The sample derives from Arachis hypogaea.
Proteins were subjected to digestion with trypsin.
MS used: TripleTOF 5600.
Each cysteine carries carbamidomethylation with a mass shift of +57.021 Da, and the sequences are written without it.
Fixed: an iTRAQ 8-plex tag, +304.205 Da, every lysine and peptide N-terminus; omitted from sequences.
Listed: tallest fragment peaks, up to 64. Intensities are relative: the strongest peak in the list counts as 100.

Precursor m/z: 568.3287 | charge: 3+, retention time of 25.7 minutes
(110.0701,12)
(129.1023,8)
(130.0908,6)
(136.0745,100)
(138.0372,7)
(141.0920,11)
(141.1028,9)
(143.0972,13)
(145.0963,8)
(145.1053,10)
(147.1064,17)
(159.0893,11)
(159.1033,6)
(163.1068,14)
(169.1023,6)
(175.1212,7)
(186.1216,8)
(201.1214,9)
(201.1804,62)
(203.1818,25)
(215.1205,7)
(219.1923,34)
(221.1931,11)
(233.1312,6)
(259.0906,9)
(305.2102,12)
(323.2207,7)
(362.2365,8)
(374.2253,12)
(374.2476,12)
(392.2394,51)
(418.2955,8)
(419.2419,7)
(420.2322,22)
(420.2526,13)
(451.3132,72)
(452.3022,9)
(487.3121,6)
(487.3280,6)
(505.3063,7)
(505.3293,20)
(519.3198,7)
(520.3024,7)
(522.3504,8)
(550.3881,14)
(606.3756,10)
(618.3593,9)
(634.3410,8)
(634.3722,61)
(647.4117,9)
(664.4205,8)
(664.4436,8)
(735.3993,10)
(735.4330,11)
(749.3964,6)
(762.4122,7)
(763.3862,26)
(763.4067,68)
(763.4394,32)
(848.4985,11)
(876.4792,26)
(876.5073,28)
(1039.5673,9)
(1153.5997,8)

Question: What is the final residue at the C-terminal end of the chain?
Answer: Lysine (K)

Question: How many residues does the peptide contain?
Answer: 9 residues.

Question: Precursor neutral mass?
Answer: 1701.964 Da, the result of (m/z minus 1.00728) times 3.

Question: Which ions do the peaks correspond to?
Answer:
imm(Y) 136.0745
y1 451.3132
b4 763.4067
b3 634.3722
b1 392.2394
b5 876.5073
b2 505.3293
y2 550.3881
intact tag 305.2102
a5 848.4985
a3 606.3756
b6 1039.5673
y3-17 647.4117
int. EE 259.0906
b7 1153.5997
y3 664.4205
b2-18 487.3121

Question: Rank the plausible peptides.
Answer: {"SLEELYNVK": "very strong, 99%"}